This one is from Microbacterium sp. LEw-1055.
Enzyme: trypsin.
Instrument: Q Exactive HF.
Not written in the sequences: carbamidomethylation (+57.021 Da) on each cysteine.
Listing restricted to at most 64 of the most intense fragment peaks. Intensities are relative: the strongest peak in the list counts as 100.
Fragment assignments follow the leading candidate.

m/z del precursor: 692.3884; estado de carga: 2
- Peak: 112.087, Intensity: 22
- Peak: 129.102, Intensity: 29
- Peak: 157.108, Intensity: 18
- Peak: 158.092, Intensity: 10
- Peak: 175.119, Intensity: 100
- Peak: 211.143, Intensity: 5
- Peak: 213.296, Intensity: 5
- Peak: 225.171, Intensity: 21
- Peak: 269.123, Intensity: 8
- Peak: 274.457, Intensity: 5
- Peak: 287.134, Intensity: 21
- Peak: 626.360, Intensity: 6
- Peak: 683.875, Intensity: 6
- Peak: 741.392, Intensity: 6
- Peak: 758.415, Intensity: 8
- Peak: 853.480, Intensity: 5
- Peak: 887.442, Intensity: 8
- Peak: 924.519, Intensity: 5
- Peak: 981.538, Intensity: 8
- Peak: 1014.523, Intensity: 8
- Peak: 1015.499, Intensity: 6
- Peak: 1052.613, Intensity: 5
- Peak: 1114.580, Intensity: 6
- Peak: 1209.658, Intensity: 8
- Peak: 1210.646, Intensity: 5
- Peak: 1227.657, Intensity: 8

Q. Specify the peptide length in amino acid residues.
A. Its length is 12 residues.

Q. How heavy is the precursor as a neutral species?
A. 1382.762 Da, where the mass equals 2 times (m/z − 1.00728).

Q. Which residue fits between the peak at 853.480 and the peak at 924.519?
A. Peak-to-peak difference 71.039; matches alanine (A), residue mass 71.037.

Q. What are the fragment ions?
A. Imm-R-NH3 = 112.09, y1-H2O = 157.11, y1-NH3 = 158.09, y1 = 175.12, y2-NH3 = 287.13, b5 = 626.36, p-NH3++ = 683.88, y7-NH3 = 741.39, y7 = 758.42, b7 = 853.48, y8 = 887.44, b8 = 924.52, b9 = 981.54, y9 = 1015.50, y10 = 1114.58, b11 = 1209.66, y11-NH3 = 1210.65, y11 = 1227.66

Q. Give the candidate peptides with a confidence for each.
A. RLVQENLAGVER
How sure: 99%
Other candidates: none found

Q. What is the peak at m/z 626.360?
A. The signal at m/z 626.360 is annotated b5: the first 5 residues (RLVQE), charge 1+.

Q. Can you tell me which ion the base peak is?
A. What appears at m/z 175.119 is y1, namely the last residue (R), charge 1+.

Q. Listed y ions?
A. y1, y7, y8, y9, y10 and y11.